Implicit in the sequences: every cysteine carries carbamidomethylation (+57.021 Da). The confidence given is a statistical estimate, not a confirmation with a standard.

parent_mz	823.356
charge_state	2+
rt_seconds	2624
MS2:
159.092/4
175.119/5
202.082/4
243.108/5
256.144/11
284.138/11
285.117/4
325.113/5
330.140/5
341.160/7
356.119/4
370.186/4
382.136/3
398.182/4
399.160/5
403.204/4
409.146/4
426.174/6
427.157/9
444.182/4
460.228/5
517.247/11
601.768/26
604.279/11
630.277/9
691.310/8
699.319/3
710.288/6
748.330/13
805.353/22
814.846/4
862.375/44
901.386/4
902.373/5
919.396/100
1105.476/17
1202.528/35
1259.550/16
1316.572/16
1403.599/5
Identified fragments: 159.092 = W immonium | 175.119 = y1 | 202.082 = int(NS) | 243.108 = b3 | 256.144 = int(PW-CO) | 284.138 = int(PW) | 330.140 = b4 | 341.160 = int(GPW) | 398.182 = int(GGPW) | 403.204 = y4 | 426.174 = b6-H2O | 427.157 = b6-NH3 | 444.182 = b6 | 460.228 = y5 | 517.247 = y6 | 601.768 = y14^2+ | 604.279 = y7 | 630.277 = y15^2+ | 691.310 = y8 | 710.288 = b8-NH3 | 748.330 = y9 | 805.353 = y10 | 814.846 = precursor-NH3^2+ | 862.375 = y11 | 901.386 = y12-H2O | 902.373 = y12-NH3 | 919.396 = y12 | 1105.476 = y13 | 1202.528 = y14 | 1259.550 = y15 | 1316.572 = y16 | 1403.599 = y17
Possible identities:
1) AGNSGGPWGGGGSSGGGGNR, 99%
Backbone bonds with an ion: 15 of 19; Protein: Protein HflK (SPO1329, Q5LTT3); Precursor neutral mass: 1644.697 Da; Order not shown by the fragments: A1-N3, G17-N19

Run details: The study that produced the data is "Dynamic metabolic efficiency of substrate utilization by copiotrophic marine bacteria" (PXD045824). Species listed for the study: Alteromonas macleodii and Ruegeria pomeroyi DSS-3. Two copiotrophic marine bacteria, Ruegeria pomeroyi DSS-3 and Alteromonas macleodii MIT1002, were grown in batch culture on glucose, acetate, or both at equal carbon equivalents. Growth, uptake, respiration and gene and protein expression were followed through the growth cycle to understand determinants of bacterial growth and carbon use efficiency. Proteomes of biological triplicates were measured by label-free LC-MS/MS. Conditions of this sample: strain: DSS-3; material: cells; medium: acetate. The digest was prepared with trypsin. The instrument used was Orbitrap Fusion.